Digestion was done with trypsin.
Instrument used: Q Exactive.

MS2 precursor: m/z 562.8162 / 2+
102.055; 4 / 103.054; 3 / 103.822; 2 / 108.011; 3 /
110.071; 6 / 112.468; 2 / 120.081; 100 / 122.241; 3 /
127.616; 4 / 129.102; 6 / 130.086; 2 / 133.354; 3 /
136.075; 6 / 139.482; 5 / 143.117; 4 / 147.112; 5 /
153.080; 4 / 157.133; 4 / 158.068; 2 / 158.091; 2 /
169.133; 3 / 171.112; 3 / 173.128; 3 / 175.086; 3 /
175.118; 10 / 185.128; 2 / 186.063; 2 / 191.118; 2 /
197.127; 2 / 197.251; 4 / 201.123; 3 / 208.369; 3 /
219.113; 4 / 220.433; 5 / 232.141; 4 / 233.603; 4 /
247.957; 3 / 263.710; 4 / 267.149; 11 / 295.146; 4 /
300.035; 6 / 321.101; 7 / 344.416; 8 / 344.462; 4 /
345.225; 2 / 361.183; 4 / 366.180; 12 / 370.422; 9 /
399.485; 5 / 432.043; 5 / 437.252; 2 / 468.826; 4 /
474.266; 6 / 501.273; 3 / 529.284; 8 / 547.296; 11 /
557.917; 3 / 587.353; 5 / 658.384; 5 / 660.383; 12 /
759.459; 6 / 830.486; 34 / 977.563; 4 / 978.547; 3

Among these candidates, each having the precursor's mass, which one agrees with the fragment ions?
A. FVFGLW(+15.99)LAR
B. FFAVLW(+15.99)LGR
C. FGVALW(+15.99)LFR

Answer: B
The number of matched b and y ions is 2 for A, 10 for B and 2 for C.

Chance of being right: 0.90
Peak identities: imm(F) at 120.081 | int AV-CO at 143.117 | y1-NH3+ at 158.091 | int AV at 171.112 | y1+ at 175.118 | int FA-CO at 191.118 | int FA at 219.113 | y2+ at 232.141 | a2+ at 267.149 | b2+ at 295.146 | y3+ at 345.225 | b3+ at 366.180 | y4+ at 547.296 | y5+ at 660.383 | y6+ at 759.459 | y7+ at 830.486 | y8+ at 977.563